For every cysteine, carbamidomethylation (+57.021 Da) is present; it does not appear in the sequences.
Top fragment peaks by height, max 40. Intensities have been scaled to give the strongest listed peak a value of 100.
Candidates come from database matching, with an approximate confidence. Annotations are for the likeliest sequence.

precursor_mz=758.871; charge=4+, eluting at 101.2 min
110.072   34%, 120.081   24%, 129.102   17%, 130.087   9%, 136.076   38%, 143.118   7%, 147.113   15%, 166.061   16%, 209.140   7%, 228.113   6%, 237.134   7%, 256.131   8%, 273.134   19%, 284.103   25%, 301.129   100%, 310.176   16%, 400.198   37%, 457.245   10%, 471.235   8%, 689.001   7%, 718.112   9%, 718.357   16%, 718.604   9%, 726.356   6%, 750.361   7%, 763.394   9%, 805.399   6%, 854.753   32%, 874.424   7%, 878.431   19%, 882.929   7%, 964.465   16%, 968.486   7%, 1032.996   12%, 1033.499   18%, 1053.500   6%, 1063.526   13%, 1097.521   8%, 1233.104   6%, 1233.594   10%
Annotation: 110.072: imm H, 120.081: imm F, 129.102: y1-H2O, 130.087: y1-NH3, 136.076: imm Y, 147.113: y1, 209.140: internal-HV-CO, 237.134: internal-HV, 256.131: internal-APS, 273.134: a2, 301.129: b2, 310.176: y2, 400.198: b3, 457.245: y3, 471.235: b4, 689.001: y16³⁺, 726.356: b7, 854.753: y21³⁺, 874.424: y14-NH3²⁺, 878.431: y22³⁺, 882.929: y14²⁺, 964.465: y15²⁺, 968.486: b9, 1032.996: y16²⁺, 1033.499: y16²⁺+i, 1063.526: y8, 1097.521: y17²⁺, 1233.104: y20²⁺
Interpretation: YHVAPSALEHYETSLRDPAFYQFYK (prob. 0.99)
Modifications: none; Monoisotopic mass: 3031.4505 Da; Intensity explained: 80%; Bonds covered: 13 of 24; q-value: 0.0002; Protein's organism: Tenebrio molitor; Order not shown by the fragments: Y1-H2, S6-A7, E12-D17, P18-Q22

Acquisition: The origin of the sample is Tenebrio molitor. Sample conditions: material: ovary; time: 1 days post-eclosion. Proteins were subjected to digestion with trypsin. The mass spectrometer used was Q Exactive HF, with HCD as the fragmentation method.